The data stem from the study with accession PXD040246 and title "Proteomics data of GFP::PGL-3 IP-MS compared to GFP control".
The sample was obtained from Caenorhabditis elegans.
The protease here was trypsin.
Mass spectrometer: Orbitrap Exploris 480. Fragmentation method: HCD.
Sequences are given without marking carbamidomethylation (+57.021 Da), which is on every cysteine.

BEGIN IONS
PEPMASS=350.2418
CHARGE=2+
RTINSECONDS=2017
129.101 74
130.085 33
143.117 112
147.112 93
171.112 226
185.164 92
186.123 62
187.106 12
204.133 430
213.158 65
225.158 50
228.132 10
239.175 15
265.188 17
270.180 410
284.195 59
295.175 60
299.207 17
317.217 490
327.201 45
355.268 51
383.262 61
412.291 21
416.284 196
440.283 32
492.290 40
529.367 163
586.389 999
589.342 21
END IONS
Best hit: IGLVIGK (prob. 99%)
PTMs: none; Precursor mass error: -0.0 ppm; Cleavages seen: 6 of 6; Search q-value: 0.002; Protein's organism: Caenorhabditis elegans; Neutral mass: 698.469 Da
What each peak is: 129.101 -> y1-18, 130.085 -> y1-17, 143.117 -> a2, 147.112 -> y1, 171.112 -> b2, 185.164 -> int. LV-28, 186.123 -> y2-18, 187.106 -> y2-17, 204.133 -> y2, 213.158 -> int. LV, 265.188 -> y5^2, 270.180 -> int. GLV, 284.195 -> b3, 299.207 -> y3-18, 317.217 -> y3, 355.268 -> a4, 383.262 -> b4, 416.284 -> y4, 529.367 -> y5, 586.389 -> y6